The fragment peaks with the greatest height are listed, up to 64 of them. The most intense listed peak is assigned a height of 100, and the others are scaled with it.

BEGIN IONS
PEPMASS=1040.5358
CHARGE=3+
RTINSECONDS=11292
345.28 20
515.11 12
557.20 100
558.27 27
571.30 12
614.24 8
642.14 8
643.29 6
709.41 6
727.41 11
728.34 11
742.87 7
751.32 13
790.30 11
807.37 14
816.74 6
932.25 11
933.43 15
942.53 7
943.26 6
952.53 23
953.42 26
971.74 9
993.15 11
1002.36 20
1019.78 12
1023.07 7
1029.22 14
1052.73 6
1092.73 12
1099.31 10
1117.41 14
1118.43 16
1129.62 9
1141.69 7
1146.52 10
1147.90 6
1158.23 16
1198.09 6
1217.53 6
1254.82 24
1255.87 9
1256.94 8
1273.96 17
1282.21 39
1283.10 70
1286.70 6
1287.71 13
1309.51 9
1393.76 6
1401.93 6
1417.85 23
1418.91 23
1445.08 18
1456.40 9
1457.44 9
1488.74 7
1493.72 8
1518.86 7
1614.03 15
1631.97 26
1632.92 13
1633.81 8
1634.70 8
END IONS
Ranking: {"(+229.16)-DAVVQLSQALYTISNAVDDC(+57.02)GLPDLGR": 0.99}
Mass error: +1.5 ppm
Bond coverage: 13 of 26
Protein: Uncharacterized protein (PAPYR_5319, A0ABQ8UHT7)
Position in protein: 215-241
Taxon: Paratrimastix pyriformis
Observed mass: 3118.586 Da
Ions assigned: y3 or b1 345.28, y5 557.20, y5 isotope 558.27, b4 614.24, y7 727.41, b13^2+ 816.74, y17^2+ 933.43, b7 942.53, b16^2+ 952.53, b17-H2O^2+ 993.15, y9 or b17^2+ 1002.36, b8-H2O 1052.73, y10 or b19^2+ 1117.41, b9 1141.69, b10 1254.82, b10 isotope 1255.87, b22^2+ 1282.21, y12 1287.71, y13 1401.93, b11 1417.85, b11 isotope 1418.91, b25^2+ 1445.08, y14 1488.74, b12 1518.86, b13-H2O 1614.03, b13 1631.97, b13 isotope 1632.92

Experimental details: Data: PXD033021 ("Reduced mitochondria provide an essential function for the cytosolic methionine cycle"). The sample originates from Paratrimastix pyriformis. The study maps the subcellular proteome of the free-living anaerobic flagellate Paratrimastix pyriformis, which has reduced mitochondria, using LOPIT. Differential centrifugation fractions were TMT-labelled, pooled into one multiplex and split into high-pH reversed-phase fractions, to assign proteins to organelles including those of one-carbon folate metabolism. Experimental condition: material: cells; tmt channels: differential centrifugation subcellular fractions (LOPIT). Proteolysis: trypsin. MS2 spectra: CID, acquired on Orbitrap Fusion. Fragments were measured at unit resolution, so match them within 0.5 m/z.